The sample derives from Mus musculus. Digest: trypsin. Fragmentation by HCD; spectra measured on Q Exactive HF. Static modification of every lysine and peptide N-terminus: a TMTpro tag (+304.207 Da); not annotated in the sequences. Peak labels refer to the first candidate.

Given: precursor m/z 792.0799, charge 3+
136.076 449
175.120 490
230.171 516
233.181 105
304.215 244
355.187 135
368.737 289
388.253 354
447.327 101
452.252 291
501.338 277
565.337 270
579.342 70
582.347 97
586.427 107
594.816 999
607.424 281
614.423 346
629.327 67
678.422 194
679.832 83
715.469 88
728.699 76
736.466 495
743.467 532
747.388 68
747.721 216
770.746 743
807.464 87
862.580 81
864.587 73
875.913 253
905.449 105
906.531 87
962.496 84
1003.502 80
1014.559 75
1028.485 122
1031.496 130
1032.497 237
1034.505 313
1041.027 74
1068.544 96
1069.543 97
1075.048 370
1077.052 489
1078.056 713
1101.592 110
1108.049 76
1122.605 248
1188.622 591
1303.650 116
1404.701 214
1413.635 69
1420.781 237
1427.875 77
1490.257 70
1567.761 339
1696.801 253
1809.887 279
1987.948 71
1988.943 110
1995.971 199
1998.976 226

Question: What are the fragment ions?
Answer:
y1+ +R: 175.120
y2+ +K: 607.424
y2++: 304.215
y3+ +E: 736.466
y3++: 368.737
y5+ +YD: 1014.559
y6+ +S: 1101.592
y7+ +S: 1188.622
y7++: 594.816
y8+ +D: 1303.650
y9+ +T: 1404.701
y10+ +Y: 1567.761
y11+ +E: 1696.801
y12+ +L: 1809.887
y12++: 905.449
b1+ +M(+15.99): 452.252
b2+ +L: 565.337
b3+ +L: 678.422
b4+ +E: 807.464
b2-CH4SO+: 501.338
b3-CH4SO+: 614.423
b4-CH4SO+: 743.467
b5-CH4SO+: 906.531
b7-CH4SO+: 1122.605
prec-CH4SO+++: 770.746
imm. Y: 136.076

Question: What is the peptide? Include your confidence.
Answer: M(+15.99)LLEYTDSSYDEKR (99%)